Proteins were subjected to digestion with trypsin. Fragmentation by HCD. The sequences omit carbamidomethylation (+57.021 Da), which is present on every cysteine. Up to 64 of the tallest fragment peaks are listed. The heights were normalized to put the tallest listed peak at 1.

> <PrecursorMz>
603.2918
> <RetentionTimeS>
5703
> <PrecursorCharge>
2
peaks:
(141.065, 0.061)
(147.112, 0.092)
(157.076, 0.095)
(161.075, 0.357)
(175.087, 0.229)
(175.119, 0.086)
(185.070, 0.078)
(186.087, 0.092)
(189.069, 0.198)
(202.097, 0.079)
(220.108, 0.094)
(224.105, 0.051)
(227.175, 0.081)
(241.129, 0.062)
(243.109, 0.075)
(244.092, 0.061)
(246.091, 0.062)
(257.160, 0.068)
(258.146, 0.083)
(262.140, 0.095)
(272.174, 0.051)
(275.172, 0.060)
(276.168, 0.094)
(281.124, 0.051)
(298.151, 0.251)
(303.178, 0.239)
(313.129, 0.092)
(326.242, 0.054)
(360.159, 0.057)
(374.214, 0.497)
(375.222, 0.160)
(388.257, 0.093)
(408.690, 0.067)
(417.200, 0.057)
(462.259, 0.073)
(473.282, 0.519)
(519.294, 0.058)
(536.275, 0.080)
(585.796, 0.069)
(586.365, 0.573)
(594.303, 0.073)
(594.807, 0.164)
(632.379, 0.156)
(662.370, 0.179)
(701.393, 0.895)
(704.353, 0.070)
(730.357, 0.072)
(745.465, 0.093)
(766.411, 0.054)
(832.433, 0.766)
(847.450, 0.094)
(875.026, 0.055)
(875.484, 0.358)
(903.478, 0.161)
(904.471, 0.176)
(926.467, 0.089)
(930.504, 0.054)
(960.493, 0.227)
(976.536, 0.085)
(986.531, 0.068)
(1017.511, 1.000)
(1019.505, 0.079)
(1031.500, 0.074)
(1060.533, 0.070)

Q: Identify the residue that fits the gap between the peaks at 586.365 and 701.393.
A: With a residue mass of 115.027, aspartate (D) matches the gap of 115.028.

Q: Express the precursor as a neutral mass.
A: The neutral mass is 1204.569 Da, from (m/z − 1.00728) × 2.

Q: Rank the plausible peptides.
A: GMGGAMDLVAGAR 99%

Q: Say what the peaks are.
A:
161.075	a2
175.119	y1
186.087	internal GGA
189.069	b2
246.091	b3
303.178	y3
360.159	internal MDL
374.214	y4
473.282	y5
586.365	y6
701.393	y7
832.433	y8
903.478	y9
960.493	y10
1017.511	y11

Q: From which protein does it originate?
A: Succinyl-CoA--3-ketoacid-CoA transferase (AZI86_13590, A0A150WJF7, Bdellovibrio bacteriovorus), residues 125 to 137; the same sequence is also encoded elsewhere (other genes: 3).

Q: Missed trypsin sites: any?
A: It has none.

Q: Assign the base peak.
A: The ion y11 accounts for m/z 1017.511: the last 11 residues (GGAMDLVAGAR), charge 1+.